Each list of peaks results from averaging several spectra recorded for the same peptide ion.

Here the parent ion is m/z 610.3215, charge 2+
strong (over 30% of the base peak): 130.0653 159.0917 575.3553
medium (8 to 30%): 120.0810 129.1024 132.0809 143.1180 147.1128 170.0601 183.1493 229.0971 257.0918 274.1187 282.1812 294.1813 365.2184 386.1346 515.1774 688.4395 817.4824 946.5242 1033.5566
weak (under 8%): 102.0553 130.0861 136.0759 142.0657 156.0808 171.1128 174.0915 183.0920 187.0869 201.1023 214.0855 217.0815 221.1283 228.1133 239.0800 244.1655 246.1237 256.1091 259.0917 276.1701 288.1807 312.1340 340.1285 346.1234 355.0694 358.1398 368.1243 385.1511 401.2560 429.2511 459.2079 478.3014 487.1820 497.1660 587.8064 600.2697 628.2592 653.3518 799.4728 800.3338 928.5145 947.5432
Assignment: WSEELPIAFK
Estimated confidence: 99%
Formula: C59H86N12O16
Explained intensity: 64%
From protein: PFL-like enzyme TdcE (tdcE, P42632)
Residues: 380-389
Order not fixed by the main ion series: none
Labelled peaks: 147.1128 is y1, 294.1813 is y2, 365.2184 is y3, 478.3014 is y4, 575.3553 is y5, 288.1807 is y5(2+), 688.4395 is y6, 817.4824 is y7, 946.5242 is y8, 1033.5566 is y9, 274.1187 is b2, 129.1024 is y1-H2O, 130.0861 is y1-NH3, 276.1701 is y2-H2O, 799.4728 is y7-H2O, 928.5145 is y8-H2O, 256.1091 is b2-H2O, 385.1511 is b3-H2O, 246.1237 is a2, 217.0815 is int. SE, 259.0917 is int. EE, 282.1812 is int. PIA, 346.1234 is int. SEE, 429.2511 is int. PIAF, 459.2079 is int. SEEL, 102.0553 is immonium E, 120.0810 is immonium F, 159.0917 is immonium W, 947.5432 is y8 M+1

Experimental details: The sample was obtained from Escherichia coli. The peptide ions were fragmented by HCD.